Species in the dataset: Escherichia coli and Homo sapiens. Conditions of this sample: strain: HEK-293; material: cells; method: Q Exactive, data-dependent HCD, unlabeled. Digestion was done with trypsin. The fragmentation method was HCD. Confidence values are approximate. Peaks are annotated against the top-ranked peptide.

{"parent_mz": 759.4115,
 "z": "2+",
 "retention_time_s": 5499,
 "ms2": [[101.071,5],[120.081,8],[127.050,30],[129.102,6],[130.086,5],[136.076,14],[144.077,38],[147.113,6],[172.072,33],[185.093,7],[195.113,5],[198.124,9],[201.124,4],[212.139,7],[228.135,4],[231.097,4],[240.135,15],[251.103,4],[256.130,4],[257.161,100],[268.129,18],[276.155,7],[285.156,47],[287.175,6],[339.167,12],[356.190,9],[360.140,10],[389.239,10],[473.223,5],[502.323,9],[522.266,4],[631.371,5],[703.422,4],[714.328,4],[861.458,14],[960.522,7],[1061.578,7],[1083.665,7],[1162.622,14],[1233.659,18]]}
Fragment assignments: 129.102 [y1-H2O] | 130.086 [y1-NH3] | 144.077 [a1] | 147.113 [y1] | 172.072 [b1] | 201.124 [internal-TV] | 231.097 [internal-TE] | 257.161 [a2] | 268.129 [b2-NH3] | 276.155 [y2] | 285.156 [b2] | 339.167 [b3-NH3] | 356.190 [b3] | 360.140 [internal-TEE] | 389.239 [y3] | 473.223 [internal-TEEI] | 502.323 [y4] | 631.371 [y5] | 861.458 [y7] | 960.522 [y8] | 1061.578 [y9] | 1162.622 [y10] | 1233.659 [y11]
Best candidate: (cam)-NLATTVTEEILEK - 70% or something else - 30%
Precursor neutral mass: 1516.808 Da